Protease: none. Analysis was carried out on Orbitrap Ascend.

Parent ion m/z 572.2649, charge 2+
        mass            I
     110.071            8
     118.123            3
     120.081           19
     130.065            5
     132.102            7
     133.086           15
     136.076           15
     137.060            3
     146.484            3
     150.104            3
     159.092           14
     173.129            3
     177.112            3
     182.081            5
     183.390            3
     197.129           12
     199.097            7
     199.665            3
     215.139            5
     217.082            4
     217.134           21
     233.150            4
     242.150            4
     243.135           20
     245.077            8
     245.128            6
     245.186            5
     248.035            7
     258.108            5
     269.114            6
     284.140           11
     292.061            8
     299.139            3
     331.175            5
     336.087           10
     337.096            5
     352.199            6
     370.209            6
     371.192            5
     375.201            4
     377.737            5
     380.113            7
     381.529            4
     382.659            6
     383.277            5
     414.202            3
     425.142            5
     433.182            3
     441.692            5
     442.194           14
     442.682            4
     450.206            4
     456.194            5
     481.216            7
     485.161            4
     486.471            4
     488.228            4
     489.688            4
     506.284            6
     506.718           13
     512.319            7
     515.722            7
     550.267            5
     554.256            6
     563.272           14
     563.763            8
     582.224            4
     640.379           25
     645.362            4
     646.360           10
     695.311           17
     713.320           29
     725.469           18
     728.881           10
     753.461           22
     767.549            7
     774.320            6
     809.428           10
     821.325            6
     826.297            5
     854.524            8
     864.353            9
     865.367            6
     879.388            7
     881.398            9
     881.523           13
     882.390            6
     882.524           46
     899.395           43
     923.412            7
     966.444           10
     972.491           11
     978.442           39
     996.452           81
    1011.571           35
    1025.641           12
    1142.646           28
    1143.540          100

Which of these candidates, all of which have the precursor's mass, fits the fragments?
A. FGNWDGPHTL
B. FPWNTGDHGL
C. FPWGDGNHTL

C, that is, FPWGDGNHTL. Matching the b and y ions to the spectrum gives 7 for A, 7 for B and 12 for C.

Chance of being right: 0.99
Peak identities: immonium H 110.071 | immonium F 120.081 | y1 132.102 | immonium W 159.092 | y2-H2O 215.139 | a2 217.134 | y2 233.150 | b2 245.128 | y3-H2O 352.199 | y3 370.209 | y8-NH3++ 441.692 | y8++ 450.206 | b8++ 456.194 | b4 488.228 | b9++ 506.718 | y7-H2O 695.311 | y7 713.320 | b7 774.320 | y8-H2O 881.398 | y8 899.395 | y9-H2O 978.442 | y9 996.452